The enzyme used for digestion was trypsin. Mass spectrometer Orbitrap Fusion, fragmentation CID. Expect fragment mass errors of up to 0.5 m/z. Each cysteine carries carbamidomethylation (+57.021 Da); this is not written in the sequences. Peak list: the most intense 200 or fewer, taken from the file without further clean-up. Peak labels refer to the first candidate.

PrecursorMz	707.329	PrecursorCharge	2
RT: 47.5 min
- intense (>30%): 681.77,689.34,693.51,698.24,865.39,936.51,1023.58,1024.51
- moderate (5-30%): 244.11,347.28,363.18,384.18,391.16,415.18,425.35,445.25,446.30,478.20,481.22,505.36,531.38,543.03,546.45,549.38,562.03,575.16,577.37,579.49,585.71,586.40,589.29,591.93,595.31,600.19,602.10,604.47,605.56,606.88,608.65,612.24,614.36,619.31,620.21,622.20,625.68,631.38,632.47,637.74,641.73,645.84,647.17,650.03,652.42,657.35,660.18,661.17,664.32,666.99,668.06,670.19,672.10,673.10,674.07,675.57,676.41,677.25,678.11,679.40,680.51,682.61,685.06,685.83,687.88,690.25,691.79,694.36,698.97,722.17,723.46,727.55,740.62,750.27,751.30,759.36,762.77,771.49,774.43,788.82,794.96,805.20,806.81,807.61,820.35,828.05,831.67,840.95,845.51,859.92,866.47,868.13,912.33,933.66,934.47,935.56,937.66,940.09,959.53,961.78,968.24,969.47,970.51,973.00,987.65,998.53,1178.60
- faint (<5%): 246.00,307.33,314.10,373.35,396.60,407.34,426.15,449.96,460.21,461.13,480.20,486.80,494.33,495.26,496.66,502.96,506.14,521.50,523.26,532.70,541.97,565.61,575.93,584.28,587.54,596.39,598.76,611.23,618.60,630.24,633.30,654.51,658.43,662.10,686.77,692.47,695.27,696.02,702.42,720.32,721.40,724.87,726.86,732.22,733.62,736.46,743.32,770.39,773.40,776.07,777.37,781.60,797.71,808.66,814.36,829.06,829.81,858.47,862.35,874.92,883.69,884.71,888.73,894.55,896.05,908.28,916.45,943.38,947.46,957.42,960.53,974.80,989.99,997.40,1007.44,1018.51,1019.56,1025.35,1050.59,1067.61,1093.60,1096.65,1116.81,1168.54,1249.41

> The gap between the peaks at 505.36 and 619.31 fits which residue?
The residue matching the gap of 113.95 is asparagine (N), residue mass 114.04.

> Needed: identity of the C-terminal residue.
It is lysine (K).

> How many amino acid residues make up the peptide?
It contains 14 residues.

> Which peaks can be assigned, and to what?
347.28 y3+; 505.36 y5+; 619.31 y6+; 750.27 y7+; 865.39 y8+; 936.51 y9+; 1023.58 y10+; 614.36 y12++; 650.03 y13++; 244.11 b3+; 391.16 b4+; 478.20 b5+; 549.38 b6+; 664.32 b7+; 1168.54 b12+; 531.38 b6-H2O+; 777.37 b8-H2O+; 363.18 a4+; 698.24 precursor-H2O++; 751.30 y7+ isotope; 866.47 y8+ isotope; 937.66 y9+ isotope; 1024.51 y10+ isotope

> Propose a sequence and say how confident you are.
DAGFSADMNSATVK - very strong